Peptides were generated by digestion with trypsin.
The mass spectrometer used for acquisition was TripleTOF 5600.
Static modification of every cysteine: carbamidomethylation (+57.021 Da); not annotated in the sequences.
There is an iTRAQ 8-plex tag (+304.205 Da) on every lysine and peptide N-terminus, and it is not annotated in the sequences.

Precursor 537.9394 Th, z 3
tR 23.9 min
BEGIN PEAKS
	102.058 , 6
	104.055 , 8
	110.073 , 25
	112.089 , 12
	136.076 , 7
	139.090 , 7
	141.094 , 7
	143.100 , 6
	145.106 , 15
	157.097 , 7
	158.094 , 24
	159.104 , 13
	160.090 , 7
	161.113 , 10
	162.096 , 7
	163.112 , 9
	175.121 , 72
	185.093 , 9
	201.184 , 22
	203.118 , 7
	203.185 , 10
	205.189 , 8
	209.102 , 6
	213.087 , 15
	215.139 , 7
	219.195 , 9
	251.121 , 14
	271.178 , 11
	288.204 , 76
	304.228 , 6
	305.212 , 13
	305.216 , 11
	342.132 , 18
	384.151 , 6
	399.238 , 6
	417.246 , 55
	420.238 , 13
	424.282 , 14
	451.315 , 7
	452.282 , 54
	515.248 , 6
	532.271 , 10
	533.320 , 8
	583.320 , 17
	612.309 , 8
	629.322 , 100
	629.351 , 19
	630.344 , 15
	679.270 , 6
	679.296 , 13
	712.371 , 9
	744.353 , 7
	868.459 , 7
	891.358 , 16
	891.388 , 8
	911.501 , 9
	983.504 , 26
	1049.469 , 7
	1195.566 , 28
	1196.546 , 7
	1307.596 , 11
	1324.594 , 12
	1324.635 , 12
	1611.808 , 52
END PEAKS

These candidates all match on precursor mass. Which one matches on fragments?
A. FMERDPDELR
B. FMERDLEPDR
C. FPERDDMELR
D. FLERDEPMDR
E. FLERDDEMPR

A

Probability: 0.99
Fragment ions:
- 629.322: y(5)
- 288.204: y(2)
- 175.121: y(1)
- 417.246: y(3)
- 452.282: b(1)
- 1611.808: prec
- 1195.566: b(7)
- 983.504: b(5)
- 158.094: y(1)-NH3
- 342.132: internal-PDE
- 583.320: b(2)
- 213.087: internal-DP
- 424.282: a(1)
- 305.212: cleaved tag
- 112.089: R-NH3 immonium
- 1324.635: b(8)
- 271.178: y(2)-NH3
- 1307.596: b(8)-NH3
- 532.271: y(4)
- 185.093: internal-DP-CO
- 712.371: b(3)
- 104.055: M immonium
- 612.309: y(5)-NH3
- 868.459: b(4)
- 744.353: y(6)
- 399.238: y(3)-H2O
- 515.248: y(8)^2